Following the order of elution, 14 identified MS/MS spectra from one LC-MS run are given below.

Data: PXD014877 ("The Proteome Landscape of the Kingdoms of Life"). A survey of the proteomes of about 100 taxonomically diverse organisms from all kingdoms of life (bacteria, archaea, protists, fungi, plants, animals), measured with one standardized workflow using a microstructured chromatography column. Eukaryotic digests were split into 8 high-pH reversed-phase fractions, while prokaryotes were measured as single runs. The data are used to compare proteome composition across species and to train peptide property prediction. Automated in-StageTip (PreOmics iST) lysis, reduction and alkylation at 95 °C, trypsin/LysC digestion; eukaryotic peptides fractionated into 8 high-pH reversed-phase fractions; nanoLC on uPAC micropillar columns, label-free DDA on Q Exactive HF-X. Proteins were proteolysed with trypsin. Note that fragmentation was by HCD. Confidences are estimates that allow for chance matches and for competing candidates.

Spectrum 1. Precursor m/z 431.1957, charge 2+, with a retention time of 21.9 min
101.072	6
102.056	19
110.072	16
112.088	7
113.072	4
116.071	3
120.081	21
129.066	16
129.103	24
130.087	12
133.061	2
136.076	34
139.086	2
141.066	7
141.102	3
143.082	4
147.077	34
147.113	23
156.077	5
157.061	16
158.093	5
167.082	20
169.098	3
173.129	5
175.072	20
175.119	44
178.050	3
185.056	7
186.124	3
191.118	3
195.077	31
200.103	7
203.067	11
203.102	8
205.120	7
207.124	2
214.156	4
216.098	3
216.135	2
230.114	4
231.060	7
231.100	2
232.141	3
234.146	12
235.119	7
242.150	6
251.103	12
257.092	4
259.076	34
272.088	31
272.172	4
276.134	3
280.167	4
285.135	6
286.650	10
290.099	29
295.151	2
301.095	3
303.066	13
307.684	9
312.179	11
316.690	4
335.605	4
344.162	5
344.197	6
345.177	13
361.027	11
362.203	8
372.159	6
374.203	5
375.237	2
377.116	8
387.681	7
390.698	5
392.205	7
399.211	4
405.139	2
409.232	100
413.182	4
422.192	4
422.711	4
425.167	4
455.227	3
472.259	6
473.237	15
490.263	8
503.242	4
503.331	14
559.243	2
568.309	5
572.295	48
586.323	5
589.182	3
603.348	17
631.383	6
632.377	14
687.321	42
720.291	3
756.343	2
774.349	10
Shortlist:
#1 SSDYPHR (near certain)
Bonds covered: 6 of 6
Peaks accounted for: 110.072 is imm(H) | 112.088 is imm(R-17) | 136.076 is imm(Y) | 147.077 is a2 | 157.061 is b2-18 | 158.093 is y1-17 | 175.072 is b2 | 175.119 is y1 | 185.056 is int SD-18 | 203.067 is int SD | 207.124 is int PH-28 | 235.119 is int PH | 272.088 is b3-18 | 286.650 is y4(2+) | 290.099 is b3 | 295.151 is y2-17 | 312.179 is y2 | 344.162 is y5(2+) | 387.681 is y6(2+) | 392.205 is y3-17 | 409.232 is y3 | 422.192 is precursor-18(2+) | 572.295 is y4 | 687.321 is y5 | 756.343 is y6-18 | 774.349 is y6

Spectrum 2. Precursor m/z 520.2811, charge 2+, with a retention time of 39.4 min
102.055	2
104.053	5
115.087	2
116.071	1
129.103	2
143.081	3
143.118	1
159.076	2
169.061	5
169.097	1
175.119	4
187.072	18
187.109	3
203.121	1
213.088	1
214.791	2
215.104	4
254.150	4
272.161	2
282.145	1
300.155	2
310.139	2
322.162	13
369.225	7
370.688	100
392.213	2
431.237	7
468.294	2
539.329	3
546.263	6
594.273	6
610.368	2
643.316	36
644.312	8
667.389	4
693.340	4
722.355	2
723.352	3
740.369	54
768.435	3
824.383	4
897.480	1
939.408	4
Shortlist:
#1 AAETGAAVPPR (very likely)
Bonds covered: 8 of 10
Peaks accounted for: 102.055 is imm(E) | 115.087 is a2 | 143.081 is b2 | 175.119 is y1 | 369.225 is y3 | 468.294 is y4 | 539.329 is y5 | 610.368 is y6 | 667.389 is y7 | 768.435 is y8 | 897.480 is y9
Probable co-eluting peptide: EGIPPDQQR, 2+, precursor 520.26. Ions: 187.072 is b2 | 300.155 is b3 | 431.237 is y3 | 546.263 is y4 | 643.316 is y5 | 740.369 is y6

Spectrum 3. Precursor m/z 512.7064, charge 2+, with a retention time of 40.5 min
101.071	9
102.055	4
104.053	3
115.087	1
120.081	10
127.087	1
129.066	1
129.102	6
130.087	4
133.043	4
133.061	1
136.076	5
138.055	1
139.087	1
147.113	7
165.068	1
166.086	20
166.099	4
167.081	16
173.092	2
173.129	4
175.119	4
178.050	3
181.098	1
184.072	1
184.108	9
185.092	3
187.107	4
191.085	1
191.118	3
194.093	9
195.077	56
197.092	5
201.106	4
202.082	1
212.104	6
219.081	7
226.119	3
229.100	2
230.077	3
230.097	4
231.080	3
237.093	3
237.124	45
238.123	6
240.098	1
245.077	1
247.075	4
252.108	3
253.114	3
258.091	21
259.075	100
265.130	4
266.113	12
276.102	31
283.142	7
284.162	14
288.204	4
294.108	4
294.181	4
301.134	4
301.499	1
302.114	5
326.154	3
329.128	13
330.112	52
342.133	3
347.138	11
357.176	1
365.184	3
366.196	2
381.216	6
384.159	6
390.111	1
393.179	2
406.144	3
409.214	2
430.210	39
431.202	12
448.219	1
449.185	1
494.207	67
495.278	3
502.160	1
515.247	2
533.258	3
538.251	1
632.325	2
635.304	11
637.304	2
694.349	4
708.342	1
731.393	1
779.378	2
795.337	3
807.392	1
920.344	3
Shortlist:
#1 NDC(+57.02)PEDFK (very likely)
Bonds covered: 6 of 7
Peaks accounted for: 102.055 is imm(E) | 120.081 is imm(F) | 129.102 is y1-18 | 130.087 is y1-17 | 133.043 is imm(C(cam)) | 147.113 is y1 | 202.082 is a2 | 230.077 is b2 | 294.181 is y2 | 390.111 is b3 | 409.214 is y3 | 538.251 is y4 | 635.304 is y5 | 795.337 is y6

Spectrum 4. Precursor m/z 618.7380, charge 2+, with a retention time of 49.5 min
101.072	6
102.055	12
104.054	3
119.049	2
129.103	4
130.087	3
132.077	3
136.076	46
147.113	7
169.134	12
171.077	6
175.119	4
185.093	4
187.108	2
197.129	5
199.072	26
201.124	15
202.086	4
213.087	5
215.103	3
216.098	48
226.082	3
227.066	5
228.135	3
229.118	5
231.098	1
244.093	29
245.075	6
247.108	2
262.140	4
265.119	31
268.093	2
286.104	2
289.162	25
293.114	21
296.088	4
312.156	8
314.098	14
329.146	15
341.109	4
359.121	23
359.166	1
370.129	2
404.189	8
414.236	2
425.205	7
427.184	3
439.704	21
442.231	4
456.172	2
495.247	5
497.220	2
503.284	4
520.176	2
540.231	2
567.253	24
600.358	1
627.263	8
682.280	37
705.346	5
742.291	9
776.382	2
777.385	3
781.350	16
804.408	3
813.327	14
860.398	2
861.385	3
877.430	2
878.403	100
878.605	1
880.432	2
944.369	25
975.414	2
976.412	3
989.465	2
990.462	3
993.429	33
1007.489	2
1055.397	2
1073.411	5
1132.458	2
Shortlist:
#1 YEMADSDYDK (near certain)
Bonds covered: 9 of 9
Peaks accounted for: 102.055 is imm(E) | 104.054 is imm(M) | 129.103 is y1-18 | 130.087 is y1-17 | 136.076 is imm(Y) | 147.113 is y1 | 262.140 is y2 | 265.119 is a2 | 293.114 is b2 | 425.205 is y3 | 540.231 is y4 | 627.263 is y5 | 742.291 is y6 | 813.327 is y7 | 944.369 is y8 | 1055.397 is y9-18 | 1073.411 is y9

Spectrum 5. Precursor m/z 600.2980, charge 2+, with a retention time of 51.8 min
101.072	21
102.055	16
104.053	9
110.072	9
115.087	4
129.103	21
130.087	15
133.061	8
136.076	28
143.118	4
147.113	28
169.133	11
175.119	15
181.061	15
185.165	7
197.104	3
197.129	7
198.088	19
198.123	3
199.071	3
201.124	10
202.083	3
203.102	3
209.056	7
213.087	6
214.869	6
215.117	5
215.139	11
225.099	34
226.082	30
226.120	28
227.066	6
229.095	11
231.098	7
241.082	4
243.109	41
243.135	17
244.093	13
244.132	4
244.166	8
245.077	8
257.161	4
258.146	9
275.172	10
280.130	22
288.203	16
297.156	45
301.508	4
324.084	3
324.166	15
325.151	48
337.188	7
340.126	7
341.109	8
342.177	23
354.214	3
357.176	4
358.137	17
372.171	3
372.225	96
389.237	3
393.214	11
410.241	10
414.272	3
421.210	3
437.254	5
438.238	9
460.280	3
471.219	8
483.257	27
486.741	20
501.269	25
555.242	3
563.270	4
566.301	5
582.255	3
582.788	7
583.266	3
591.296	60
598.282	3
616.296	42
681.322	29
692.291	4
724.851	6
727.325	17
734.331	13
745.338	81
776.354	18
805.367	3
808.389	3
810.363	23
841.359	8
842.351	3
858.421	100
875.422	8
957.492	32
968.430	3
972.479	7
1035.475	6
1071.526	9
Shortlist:
#1 QNVLEDEPQK (near certain)
Bonds covered: 9 of 9
Peaks accounted for: 101.072 is a1 | 102.055 is imm(E) | 129.103 is y1-18 | 130.087 is y1-17 | 147.113 is y1 | 198.123 is int PQ-28 | 215.117 is a2 | 215.139 is int LE-28 | 225.099 is b2-18 | 226.082 is b2-17 | 226.120 is int PQ | 227.066 is int ED-18 | 243.109 is b2 | 243.135 is int LE | 245.077 is int ED | 257.161 is y2-18 | 258.146 is y2-17 | 275.172 is y2 | 324.166 is b3-18 | 325.151 is b3-17 | 342.177 is b3 | 354.214 is y3-18 | 372.225 is y3 | 437.254 is b4-18 | 438.238 is b4-17 | 483.257 is y4-18 | 501.269 is y4 | 591.296 is precursor-18(2+) | 598.282 is y5-18 | 616.296 is y5 | 681.322 is b6-18 | 727.325 is y6-18 | 745.338 is y6 | 810.363 is b7-18 | 858.421 is y7 | 957.492 is y8 | 1035.475 is b9-18 | 1071.526 is y9

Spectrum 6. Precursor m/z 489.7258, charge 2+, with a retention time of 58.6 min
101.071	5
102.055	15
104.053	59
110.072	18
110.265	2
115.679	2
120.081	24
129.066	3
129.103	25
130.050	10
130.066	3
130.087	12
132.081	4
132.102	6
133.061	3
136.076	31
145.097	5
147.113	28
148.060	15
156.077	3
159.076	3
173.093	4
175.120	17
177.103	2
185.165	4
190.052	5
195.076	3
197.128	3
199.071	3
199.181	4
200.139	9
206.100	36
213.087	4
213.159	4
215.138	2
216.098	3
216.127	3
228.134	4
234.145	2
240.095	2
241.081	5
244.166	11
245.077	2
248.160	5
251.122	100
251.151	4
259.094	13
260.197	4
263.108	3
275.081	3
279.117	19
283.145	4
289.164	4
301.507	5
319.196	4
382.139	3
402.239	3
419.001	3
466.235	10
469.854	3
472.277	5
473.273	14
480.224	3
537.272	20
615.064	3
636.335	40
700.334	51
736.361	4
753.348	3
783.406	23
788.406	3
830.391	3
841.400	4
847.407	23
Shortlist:
#1 MFYAM(+15.99)ATK (near certain)
Bonds covered: 7 of 7
Peaks accounted for: 104.053 is imm(M) | 120.081 is imm(F) | 129.103 is y1-18 | 130.087 is y1-17 | 136.076 is imm(Y) | 145.097 is int AT-28 | 147.113 is y1 | 173.093 is int AT | 248.160 is y2 | 251.122 is a2 | 279.117 is b2 | 319.196 is y3 | 466.235 is y4 | 473.273 is y5-64 | 537.272 is y5 | 636.335 is y6-64 | 700.334 is y6 | 783.406 is y7-64 | 847.407 is y7

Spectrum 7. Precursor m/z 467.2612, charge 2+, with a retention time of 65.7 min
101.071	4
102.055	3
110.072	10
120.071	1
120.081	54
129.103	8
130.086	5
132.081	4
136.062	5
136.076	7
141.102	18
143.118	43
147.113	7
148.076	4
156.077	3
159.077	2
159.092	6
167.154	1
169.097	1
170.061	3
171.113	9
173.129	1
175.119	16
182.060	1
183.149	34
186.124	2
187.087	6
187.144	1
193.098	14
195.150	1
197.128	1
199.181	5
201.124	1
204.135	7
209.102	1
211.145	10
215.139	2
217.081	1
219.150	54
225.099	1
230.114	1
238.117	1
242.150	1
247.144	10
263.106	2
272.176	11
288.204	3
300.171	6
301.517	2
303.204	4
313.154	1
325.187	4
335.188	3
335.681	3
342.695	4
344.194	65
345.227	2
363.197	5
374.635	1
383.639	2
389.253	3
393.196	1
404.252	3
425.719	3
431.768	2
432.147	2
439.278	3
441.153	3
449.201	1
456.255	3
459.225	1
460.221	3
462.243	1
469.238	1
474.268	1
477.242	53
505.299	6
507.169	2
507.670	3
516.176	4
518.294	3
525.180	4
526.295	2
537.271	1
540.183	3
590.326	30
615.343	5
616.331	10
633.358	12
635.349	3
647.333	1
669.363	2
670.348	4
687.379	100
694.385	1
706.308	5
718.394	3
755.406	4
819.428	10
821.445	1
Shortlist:
#1 FVPINTSR (very likely)
Bonds covered: 5 of 7
Peaks accounted for: 120.081 is imm(F) | 175.119 is y1 | 183.149 is int PI-28 | 197.128 is int VP | 211.145 is int PI | 219.150 is a2 | 247.144 is b2 | 325.187 is int PIN | 335.188 is y6-18(2+) | 335.681 is y6-17(2+) | 344.194 is b3 | 363.197 is y3 | 460.221 is y4-17 | 477.242 is y4 | 590.326 is y5 | 669.363 is y6-18 | 670.348 is y6-17 | 687.379 is y6

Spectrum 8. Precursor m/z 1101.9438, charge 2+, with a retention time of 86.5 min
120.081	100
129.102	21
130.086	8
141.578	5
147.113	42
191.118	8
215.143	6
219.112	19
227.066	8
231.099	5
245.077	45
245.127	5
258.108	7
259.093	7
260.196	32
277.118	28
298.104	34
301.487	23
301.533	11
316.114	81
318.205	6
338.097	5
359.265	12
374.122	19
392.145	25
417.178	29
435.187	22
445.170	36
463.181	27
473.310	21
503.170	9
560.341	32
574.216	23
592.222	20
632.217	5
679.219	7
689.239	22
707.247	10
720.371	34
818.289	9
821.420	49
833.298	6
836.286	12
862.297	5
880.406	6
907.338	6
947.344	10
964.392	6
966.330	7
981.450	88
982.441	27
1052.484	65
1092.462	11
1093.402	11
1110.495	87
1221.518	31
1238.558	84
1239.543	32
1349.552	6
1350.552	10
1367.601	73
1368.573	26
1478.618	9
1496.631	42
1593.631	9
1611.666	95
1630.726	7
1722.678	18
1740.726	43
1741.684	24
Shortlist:
#1 EDAFEDEEQEC(+57.02)TC(+57.02)SNVIK (near certain)
Bonds covered: 16 of 17
Peaks accounted for: 120.081 is imm(F) | 129.102 is y1-18 | 130.086 is y1-17 | 147.113 is y1 | 191.118 is int AF-28 | 219.112 is int AF | 227.066 is b2-18 | 231.099 is int EE-28 | 245.077 is b2 | 258.108 is int EQ | 259.093 is int EE | 260.196 is y2 | 277.118 is int FE | 298.104 is b3-18 | 316.114 is b3 | 359.265 is y3 | 374.122 is int EDE | 392.145 is int FED | 435.187 is a4 | 445.170 is b4-18 | 463.181 is b4 | 473.310 is y4 | 560.341 is y5 | 574.216 is b5-18 | 592.222 is b5 | 689.239 is b6-18 | 707.247 is b6 | 720.371 is y6 | 818.289 is b7-18 | 821.420 is y7 | 836.286 is b7 | 947.344 is b8-18 | 981.450 is y8 | 1093.402 is b9 | 1110.495 is y9 | 1221.518 is y10-17 | 1238.558 is y10 | 1350.552 is y11-17 | 1367.601 is y11 | 1478.618 is y12-18 | 1496.631 is y12 | 1593.631 is y13-18 | 1611.666 is y13 | 1722.678 is y14-18 | 1740.726 is y14

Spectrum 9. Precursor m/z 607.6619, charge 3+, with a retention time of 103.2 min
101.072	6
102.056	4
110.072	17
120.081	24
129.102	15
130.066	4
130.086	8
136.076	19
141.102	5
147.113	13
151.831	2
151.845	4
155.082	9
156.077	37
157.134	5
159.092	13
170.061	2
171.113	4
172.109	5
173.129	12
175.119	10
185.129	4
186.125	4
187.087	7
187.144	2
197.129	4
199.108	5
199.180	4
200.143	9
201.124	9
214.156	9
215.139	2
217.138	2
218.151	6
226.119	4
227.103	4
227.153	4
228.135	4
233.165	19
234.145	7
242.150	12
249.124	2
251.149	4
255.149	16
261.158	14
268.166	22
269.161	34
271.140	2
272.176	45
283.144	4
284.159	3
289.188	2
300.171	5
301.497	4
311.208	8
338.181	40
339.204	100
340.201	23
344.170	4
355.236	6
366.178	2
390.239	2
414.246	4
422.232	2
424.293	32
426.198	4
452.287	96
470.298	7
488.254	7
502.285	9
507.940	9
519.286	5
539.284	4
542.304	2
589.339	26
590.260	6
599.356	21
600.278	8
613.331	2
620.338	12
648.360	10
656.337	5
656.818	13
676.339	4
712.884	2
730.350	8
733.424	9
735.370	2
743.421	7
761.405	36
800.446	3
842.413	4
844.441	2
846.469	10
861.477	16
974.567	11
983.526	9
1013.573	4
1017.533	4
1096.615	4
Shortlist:
#1 WIPEAQLHGGGTIATAAK (near certain)
Bonds covered: 10 of 17
Peaks accounted for: 101.072 is imm(Q) | 102.056 is imm(E) | 110.072 is imm(H) | 129.102 is y1-18 | 130.086 is y1-17 | 147.113 is y1 | 159.092 is imm(W) | 201.124 is y2-17 | 218.151 is y2 | 272.176 is a2 | 289.188 is y3 | 300.171 is b2 | 390.239 is y4 | 488.254 is b8(2+) | 507.940 is y16(3+) | 648.360 is y14(2+) | 712.884 is y15(2+) | 761.405 is y16(2+) | 846.469 is y10 | 983.526 is y11 | 1096.615 is y12

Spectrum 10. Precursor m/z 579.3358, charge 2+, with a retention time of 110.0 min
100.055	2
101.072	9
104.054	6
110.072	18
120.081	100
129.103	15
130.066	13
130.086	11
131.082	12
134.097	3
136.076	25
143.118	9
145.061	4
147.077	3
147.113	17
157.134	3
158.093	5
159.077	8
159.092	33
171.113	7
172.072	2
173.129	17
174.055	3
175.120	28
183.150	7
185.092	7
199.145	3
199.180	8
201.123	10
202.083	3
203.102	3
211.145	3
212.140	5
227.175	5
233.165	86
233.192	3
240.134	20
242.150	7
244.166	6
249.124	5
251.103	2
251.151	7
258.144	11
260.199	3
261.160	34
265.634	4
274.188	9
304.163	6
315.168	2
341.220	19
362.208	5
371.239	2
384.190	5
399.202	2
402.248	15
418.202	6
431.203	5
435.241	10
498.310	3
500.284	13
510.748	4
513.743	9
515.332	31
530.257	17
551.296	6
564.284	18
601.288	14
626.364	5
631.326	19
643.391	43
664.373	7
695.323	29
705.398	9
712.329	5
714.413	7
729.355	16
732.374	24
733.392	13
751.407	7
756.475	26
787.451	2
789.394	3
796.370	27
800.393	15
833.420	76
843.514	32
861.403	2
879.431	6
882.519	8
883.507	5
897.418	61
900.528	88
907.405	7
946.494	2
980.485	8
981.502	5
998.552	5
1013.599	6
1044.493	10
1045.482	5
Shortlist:
#1 GSLGSLQLQVR (near certain)
Bonds covered: 9 of 10
Peaks accounted for: 101.072 is imm(Q) | 145.061 is b2 | 158.093 is y1-17 | 175.120 is y1 | 240.134 is b3-18 | 258.144 is b3 | 274.188 is y2 | 315.168 is b4 | 341.220 is int LQV | 384.190 is b5-18 | 402.248 is y3 | 498.310 is y4-17 | 515.332 is y4 | 626.364 is y5-17 | 643.391 is y5 | 756.475 is y6 | 843.514 is y7 | 882.519 is y8-18 | 883.507 is y8-17 | 900.528 is y8

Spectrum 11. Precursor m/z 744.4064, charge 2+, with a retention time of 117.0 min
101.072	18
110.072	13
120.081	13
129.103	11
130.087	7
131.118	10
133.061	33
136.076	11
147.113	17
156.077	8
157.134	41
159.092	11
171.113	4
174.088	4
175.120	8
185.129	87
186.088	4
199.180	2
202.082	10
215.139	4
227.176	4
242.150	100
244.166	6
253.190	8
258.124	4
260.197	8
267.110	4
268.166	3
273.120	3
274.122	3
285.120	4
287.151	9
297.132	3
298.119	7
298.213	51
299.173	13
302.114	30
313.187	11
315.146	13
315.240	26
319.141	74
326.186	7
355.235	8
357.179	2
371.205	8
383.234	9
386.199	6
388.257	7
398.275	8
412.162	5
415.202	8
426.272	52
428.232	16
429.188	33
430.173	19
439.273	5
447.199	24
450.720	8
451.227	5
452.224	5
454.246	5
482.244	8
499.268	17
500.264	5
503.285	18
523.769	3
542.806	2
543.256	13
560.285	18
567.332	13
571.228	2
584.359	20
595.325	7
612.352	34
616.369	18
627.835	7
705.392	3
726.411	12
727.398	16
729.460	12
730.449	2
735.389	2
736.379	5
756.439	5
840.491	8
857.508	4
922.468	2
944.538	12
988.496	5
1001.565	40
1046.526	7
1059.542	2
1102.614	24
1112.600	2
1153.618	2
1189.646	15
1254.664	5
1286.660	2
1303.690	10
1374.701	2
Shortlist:
#1 LANSTGSQILDQLK (near certain)
Bonds covered: 12 of 13
Peaks accounted for: 101.072 is imm(Q) | 129.103 is y1-18 | 130.087 is y1-17 | 147.113 is y1 | 157.134 is a2 | 185.129 is b2 | 260.197 is y2 | 273.120 is int ANS | 299.173 is b3 | 355.235 is int QIL | 357.179 is int LDQ | 386.199 is b4 | 388.257 is y3 | 503.285 is y4 | 542.806 is y10-18(2+) | 595.325 is y11(2+) | 616.369 is y5 | 729.460 is y6 | 840.491 is y7-17 | 857.508 is y7 | 944.538 is y8 | 1001.565 is y9 | 1102.614 is y10 | 1189.646 is y11 | 1286.660 is y12-17 | 1303.690 is y12

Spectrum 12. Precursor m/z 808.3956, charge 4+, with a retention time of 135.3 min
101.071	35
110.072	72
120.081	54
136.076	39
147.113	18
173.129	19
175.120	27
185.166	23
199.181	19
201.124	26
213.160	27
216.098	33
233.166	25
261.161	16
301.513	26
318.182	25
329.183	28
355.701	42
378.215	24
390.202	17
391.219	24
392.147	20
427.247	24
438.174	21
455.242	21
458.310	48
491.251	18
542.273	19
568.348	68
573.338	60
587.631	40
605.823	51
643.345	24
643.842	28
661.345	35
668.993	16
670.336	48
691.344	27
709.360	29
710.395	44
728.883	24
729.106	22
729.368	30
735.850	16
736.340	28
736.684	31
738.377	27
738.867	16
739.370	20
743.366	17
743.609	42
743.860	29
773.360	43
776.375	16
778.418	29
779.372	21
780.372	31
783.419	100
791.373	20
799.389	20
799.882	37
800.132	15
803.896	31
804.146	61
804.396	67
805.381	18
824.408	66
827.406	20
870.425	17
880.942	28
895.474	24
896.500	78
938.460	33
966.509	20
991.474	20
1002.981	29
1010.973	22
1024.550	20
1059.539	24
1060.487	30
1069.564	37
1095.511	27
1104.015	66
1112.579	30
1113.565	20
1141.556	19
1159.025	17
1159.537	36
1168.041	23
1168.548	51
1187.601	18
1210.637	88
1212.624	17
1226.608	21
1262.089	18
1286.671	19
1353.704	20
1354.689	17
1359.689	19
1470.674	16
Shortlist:
#1 LFGHSQLIQSDEDIGDHQPFANAHDVLAR (near certain)
Bonds covered: 23 of 28
Peaks accounted for: 101.071 is imm(Q) | 110.072 is imm(H) | 120.081 is imm(F) | 175.120 is y1 | 185.166 is int VL-28 | 213.160 is int VL | 216.098 is int SQ | 233.166 is a2 | 261.161 is b2 | 318.182 is b3 | 329.183 is int SQL | 355.701 is y6(2+) | 391.219 is y7(2+) | 427.247 is a4 | 438.174 is int GDHQ | 455.242 is b4 | 458.310 is y4 | 542.273 is b5 | 573.338 is y5 | 587.631 is y16(3+) | 605.823 is y11(2+) | 661.345 is y12-17(2+) | 668.993 is y18(3+) | 670.336 is b6 | 710.395 is y6 | 729.106 is y26(4+) | 729.368 is y13-18(2+) | 735.850 is b13(2+) | 736.340 is y20(3+) | 738.377 is y13(2+) | 779.372 is b21(3+) | 783.419 is b7 | 803.896 is precursor-18(4+) | 804.146 is precursor-17(4+) | 804.396 is precursor-17(4+) M+1 | 824.408 is y15(2+) | 880.942 is y16(2+) | 895.474 is y8 | 896.500 is b8 | 938.460 is y17(2+) | 966.509 is y9 | 1002.981 is y18(2+) | 1010.973 is b18(2+) | 1024.550 is b9 | 1060.487 is y19(2+) | 1095.511 is y20-17(2+) | 1104.015 is y20(2+) | 1113.565 is y10 | 1159.025 is y21-18(2+) | 1159.537 is b21-18(2+) | 1168.041 is y21(2+) | 1168.548 is b21(2+) | 1210.637 is y11 | 1226.608 is b11 | 1470.674 is b13

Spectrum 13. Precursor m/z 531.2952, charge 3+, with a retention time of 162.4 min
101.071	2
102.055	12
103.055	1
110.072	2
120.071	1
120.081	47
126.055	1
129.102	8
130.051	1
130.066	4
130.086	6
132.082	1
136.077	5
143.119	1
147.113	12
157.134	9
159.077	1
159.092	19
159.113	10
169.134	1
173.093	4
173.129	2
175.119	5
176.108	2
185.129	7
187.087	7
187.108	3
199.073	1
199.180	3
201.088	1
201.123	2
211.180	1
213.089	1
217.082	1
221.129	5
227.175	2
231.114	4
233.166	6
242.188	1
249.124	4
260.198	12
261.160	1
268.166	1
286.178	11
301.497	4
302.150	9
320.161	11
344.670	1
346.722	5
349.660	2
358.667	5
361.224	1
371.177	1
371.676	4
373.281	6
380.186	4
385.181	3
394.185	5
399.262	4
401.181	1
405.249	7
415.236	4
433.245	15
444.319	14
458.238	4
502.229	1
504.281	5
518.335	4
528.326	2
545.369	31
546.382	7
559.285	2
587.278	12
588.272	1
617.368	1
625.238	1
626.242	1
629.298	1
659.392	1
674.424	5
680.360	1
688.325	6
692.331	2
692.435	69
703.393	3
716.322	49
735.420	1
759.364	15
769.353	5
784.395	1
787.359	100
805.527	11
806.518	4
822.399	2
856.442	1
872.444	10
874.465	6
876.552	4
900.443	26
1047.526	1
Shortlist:
#1 SVRDEEAIFTALIK (near certain)
Bonds covered: 11 of 13
Peaks accounted for: 102.055 is imm(E) | 120.081 is imm(F) | 129.102 is y1-18 | 130.086 is y1-17 | 147.113 is y1 | 157.134 is int AI-28 | 159.113 is a2 | 173.093 is int TA | 185.129 is int AI | 187.108 is b2 | 199.180 is int LI-28 | 201.088 is int EA | 221.129 is int FT-28 | 227.175 is int LI | 231.114 is int FT-18 | 233.166 is int IF-28 | 242.188 is y2-18 | 249.124 is int FT | 260.198 is y2 | 261.160 is int IF | 268.166 is int TAL-18 | 286.178 is int TAL | 302.150 is int FTA-18 | 320.161 is int FTA | 346.722 is y6(2+) | 349.660 is b6-18(2+) | 358.667 is b6(2+) | 373.281 is y3 | 385.181 is b7-18(2+) | 394.185 is b7(2+) | 399.262 is int TALI | 401.181 is int RDE | 433.245 is int AIFT | 444.319 is y4 | 458.238 is b4 | 545.369 is y5 | 559.285 is a5 | 587.278 is b5 | 674.424 is y6-18 | 688.325 is a6 | 692.435 is y6 | 703.393 is y12(2+) | 716.322 is b6 | 759.364 is a7 | 769.353 is b7-18 | 787.359 is b7 | 805.527 is y7 | 872.444 is a8 | 876.552 is y8 | 900.443 is b8

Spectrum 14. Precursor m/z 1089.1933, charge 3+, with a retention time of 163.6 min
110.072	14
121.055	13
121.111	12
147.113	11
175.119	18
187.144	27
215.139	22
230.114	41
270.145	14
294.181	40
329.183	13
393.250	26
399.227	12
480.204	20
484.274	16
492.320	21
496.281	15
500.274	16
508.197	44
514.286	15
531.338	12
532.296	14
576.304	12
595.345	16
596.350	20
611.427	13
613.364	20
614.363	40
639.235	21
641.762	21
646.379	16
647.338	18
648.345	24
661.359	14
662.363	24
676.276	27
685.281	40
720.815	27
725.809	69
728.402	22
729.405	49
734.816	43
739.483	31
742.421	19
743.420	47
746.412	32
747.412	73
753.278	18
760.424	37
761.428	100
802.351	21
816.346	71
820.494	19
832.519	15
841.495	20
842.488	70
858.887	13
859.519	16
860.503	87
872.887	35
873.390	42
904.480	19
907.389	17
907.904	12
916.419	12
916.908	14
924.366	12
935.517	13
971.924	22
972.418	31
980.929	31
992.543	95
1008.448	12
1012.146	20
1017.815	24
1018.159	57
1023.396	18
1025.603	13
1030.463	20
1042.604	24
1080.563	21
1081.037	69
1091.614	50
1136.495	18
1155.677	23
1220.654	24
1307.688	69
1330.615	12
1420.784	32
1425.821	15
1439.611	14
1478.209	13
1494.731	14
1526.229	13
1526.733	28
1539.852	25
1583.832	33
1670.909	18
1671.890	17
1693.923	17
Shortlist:
#1 LTPPTLEEM(+15.99)GHC(+57.02)NSVYLSEVGDTQVVVFK (very likely)
Bonds covered: 13 of 28
Peaks accounted for: 110.072 is imm(H) | 147.113 is y1 | 187.144 is a2 | 215.139 is b2 | 294.181 is y2 | 393.250 is y3 | 492.320 is y4 | 820.494 is y7 | 935.517 is y8 | 992.543 is y9 | 1017.815 is y27(3+) | 1018.159 is y27(3+) M+1 | 1091.614 is y10 | 1220.654 is y11 | 1307.688 is y12 | 1420.784 is y13 | 1478.209 is b27-17(2+) | 1526.229 is y27(2+) | 1526.733 is y27(2+) M+1 | 1583.832 is y14